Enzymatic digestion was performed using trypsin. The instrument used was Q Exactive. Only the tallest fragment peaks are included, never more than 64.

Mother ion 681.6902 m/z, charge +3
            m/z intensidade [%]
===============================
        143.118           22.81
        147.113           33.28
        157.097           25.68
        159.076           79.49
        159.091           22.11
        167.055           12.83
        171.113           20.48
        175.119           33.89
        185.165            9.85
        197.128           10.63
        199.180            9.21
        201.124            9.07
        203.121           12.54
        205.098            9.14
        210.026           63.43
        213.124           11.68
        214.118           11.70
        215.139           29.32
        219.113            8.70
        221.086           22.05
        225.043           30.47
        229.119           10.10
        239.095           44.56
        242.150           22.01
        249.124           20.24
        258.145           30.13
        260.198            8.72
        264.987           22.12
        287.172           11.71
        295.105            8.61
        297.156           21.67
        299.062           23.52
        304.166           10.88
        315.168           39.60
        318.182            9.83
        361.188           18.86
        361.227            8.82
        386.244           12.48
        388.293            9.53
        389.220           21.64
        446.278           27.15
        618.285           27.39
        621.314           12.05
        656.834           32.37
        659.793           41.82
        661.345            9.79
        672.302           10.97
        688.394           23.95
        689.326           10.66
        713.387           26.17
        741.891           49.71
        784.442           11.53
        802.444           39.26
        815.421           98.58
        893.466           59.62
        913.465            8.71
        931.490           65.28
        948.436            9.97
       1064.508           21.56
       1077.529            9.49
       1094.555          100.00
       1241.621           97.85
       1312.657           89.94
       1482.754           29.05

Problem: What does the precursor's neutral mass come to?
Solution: Take the m/z, subtract 1.00728, multiply what remains by 3, and you get 2042.049 Da.

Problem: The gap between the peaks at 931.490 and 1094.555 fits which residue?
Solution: Taking the difference yields 163.065, in agreement with tyrosine (Y), residue mass 163.063.

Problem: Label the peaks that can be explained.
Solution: 147.113 -> y1, 260.198 -> y2, 388.293 -> y3, 688.394 -> y6, 931.490 -> y8, 1094.555 -> y9, 621.314 -> y10^2+, 1312.657 -> y11, 656.834 -> y11^2+, 1482.754 -> y13, 741.891 -> y13^2+, 815.421 -> y14^2+, 893.466 -> y16^2+, 159.076 -> b2, 258.145 -> b3, 315.168 -> b4, 802.444 -> b9, 1241.621 -> b12, 913.465 -> y8-H2O, 1077.529 -> y9-NH3, 297.156 -> b4-H2O, 784.442 -> b9-H2O, 287.172 -> a4, 143.118 -> internal-GL-CO, 157.097 -> internal-GV, 171.113 -> internal-GL, 205.098 -> internal-FG, 214.118 -> internal-GVG, 219.113 -> internal-AF, 242.150 -> internal-GLA, 304.166 -> internal-GVF, 318.182 -> internal-FGL, 361.188 -> internal-GVFG, 389.220 -> internal-FGLA

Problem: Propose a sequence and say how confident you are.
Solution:
1. TGVGVFGLAFYENNADKLK - confident

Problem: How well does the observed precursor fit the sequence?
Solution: The error is +0.7 ppm relative to the theoretical m/z of 681.6897.

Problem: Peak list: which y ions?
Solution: y1, y2, y3, y6, y8, y9, y10, y11, y13, y14 and y16.

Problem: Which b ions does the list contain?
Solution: b2, b3, b4, b9 and b12.

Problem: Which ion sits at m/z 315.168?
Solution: m/z 315.168 is assigned as b4, that is, the first 4 residues (TGVG), charge 1+.